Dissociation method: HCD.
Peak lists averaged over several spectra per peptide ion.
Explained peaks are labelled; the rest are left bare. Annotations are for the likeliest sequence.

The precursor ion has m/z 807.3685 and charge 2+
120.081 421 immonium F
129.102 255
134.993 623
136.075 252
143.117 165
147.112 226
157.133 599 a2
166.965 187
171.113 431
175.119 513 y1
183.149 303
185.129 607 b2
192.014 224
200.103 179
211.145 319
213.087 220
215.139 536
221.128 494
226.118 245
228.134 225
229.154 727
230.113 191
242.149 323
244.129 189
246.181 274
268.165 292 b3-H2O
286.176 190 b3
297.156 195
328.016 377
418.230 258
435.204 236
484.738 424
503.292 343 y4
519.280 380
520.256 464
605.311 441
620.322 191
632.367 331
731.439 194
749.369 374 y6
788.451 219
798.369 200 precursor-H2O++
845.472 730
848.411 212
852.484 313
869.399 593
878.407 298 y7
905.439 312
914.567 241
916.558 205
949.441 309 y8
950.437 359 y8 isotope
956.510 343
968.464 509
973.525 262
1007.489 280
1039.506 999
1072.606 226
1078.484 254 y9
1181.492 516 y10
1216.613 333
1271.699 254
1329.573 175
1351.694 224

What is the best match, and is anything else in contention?
1) ALTFCEAEMDNLTR (very strong)